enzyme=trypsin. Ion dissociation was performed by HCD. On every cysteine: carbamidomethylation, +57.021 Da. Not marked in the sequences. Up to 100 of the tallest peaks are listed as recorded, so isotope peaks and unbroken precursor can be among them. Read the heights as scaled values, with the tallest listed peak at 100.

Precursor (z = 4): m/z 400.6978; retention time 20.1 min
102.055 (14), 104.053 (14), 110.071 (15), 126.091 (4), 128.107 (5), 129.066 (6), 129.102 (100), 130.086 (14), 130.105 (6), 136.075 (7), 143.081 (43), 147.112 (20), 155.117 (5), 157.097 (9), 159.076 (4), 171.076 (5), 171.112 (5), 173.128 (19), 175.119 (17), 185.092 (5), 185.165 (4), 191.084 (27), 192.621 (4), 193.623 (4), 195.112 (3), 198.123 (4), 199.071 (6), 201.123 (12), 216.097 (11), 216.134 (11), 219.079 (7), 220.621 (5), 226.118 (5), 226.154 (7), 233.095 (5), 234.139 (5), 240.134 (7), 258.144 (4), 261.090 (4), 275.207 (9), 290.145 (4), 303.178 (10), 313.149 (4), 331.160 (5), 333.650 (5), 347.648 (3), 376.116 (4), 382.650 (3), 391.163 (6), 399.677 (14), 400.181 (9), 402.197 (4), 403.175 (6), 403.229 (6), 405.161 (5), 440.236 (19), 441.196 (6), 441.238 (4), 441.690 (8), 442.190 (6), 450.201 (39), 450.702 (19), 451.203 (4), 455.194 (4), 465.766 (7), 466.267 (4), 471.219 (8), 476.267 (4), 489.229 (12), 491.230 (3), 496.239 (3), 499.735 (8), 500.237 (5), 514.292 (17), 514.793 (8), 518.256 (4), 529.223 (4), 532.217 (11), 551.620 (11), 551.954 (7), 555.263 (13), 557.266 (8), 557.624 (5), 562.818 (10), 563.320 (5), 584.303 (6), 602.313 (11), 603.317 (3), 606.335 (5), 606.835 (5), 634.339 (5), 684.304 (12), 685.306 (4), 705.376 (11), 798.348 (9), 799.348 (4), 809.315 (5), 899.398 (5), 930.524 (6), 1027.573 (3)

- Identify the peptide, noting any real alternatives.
  SKDASLVTNEDHQR, 99%

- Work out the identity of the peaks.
  Imm-E: 102.055
Imm-H: 110.071
y1: 175.119
b2-H2O: 198.123
b2: 216.134
y3(2+): 220.621
y2: 303.178
b3-H2O: 313.149
b3: 331.160
y5-H2O(2+): 333.650
y6-NH3(2+): 391.163
internal-KDAS: 402.197
y3: 440.236
y7-H2O(2+): 441.196
y3 13C: 441.238
y7-NH3(2+): 441.690
y7-NH3(2+) 13C: 442.190
y7(2+): 450.201
y7(2+) 13C: 450.702
y7(2+) 13C2: 451.203
b5-H2O: 471.219
b5: 489.229
y8(2+): 499.735
y8(2+) 13C: 500.237
y4: 555.263
b6-H2O: 584.303
b6: 602.313
b6 13C: 603.317
y5: 684.304
y5 13C: 685.306
y6: 798.348
y6 13C: 799.348
y7: 899.398

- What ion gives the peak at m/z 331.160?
  The peak at m/z 331.160 is b3: the first 3 residues (SKD), charge 1+.